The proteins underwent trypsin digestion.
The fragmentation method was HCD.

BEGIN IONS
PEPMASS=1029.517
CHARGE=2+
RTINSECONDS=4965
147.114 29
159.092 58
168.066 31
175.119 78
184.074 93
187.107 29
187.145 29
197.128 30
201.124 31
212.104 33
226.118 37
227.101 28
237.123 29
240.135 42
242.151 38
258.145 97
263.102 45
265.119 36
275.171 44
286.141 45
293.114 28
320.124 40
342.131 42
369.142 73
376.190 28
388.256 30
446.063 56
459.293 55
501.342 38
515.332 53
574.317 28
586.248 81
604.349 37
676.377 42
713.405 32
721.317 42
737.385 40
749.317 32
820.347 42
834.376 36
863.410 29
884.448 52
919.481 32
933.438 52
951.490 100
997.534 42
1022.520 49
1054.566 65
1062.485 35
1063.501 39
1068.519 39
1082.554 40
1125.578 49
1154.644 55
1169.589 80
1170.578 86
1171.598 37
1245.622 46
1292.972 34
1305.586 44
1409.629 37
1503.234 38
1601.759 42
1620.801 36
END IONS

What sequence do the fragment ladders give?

From precursor m/z 1029.517 and charge 2+, the neutral mass comes to 2057.019 Da.

The y series goes from the C-terminus, and its starting value is water plus a proton (19.018):
y1 147.114: +128.096 = K
y2 275.171: +128.057 = Q
y3 388.256: +113.085 = L/I
y4 459.293: +71.037 = A
y5 574.317: +115.024 = D
y6 737.385: +163.068 = Y
y7 884.448: +147.063 = F
y8 997.534: +113.086 = L/I
y9 1125.578: +128.044 = Q
MH+ exceeds the last y ion by 932.45, corresponding to a gap, left open

b ladder, starting at 1.007 for a proton, read from the N-terminus:
b(n) 212.104: +211.097 = possibly N + P (order not shown)
b(n) 586.248: +374.144 = a gap, left open
b(n) 749.317: +163.069 = Y
b(n) 820.347: +71.030 = A
b(n) 933.438: +113.091 = L/I

Together the steps give [gap 211.097][gap 374.144]YALQLFYDALQK, with each open stretch written as its mass. Mass does not tell L from I, so L stands for either.

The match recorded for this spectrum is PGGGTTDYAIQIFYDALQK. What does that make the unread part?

- PGG: calculated 211.096, observed 211.097
- GTTD: calculated 374.144, observed 374.144
Peptide mass: 2057.011 Da (calculated).

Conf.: confident, 99%
Fragment assignments: 147.114 -> y1 | 212.104 -> b3 | 258.145 -> y2-NH3 | 275.171 -> y2 | 388.256 -> y3 | 459.293 -> y4 | 574.317 -> y5 | 586.248 -> b7 | 721.317 -> a8 | 737.385 -> y6 | 749.317 -> b8 | 820.347 -> b9 | 884.448 -> y7 | 933.438 -> b10 | 997.534 -> y8 | 1125.578 -> y9